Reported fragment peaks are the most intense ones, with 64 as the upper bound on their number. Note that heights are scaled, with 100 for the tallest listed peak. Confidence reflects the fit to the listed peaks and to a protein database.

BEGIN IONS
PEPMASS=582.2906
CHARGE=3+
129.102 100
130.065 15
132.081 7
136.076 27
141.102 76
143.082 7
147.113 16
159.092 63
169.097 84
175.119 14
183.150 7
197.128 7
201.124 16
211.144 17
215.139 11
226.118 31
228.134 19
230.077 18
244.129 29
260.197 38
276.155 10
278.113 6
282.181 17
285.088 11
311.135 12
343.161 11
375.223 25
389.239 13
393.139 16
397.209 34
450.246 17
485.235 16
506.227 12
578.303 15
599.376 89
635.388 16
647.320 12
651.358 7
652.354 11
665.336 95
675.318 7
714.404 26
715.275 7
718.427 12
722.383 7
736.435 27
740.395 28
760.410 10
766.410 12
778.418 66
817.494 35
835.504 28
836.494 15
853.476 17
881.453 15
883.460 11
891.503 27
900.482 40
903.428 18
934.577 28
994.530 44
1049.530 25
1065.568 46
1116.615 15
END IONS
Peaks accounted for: 129.102: y(1)-H2O, 599.376: y(5), 159.092: Imm-W, 900.482: y(7), 714.404: y(6), 485.235: b(5), 147.113: y(1), 389.239: y(3), 883.460: y(7)-NH3, 276.155: y(2), 143.082: b(2), 715.275: b(7)-NH3
Suggested sequence: AADNLSC[Carbamidomethyl]LWDPLLEK
Confidence: 0.99
Theoretical neutral mass: 1743.8502 Da | Precursor error: -0.1 ppm | Bonds covered: 8 of 14 | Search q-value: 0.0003 | Precursor neutral mass: 1743.850 Da | Order not fixed by the main ion series: D3-L5, S6-L8, P11-L12

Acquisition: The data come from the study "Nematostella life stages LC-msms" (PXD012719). The biological source of the sample is Nematostella vectensis. enzyme=trypsin. The instrument was Q Exactive. The software merged each recognised isotope cluster into one peak at charge 1.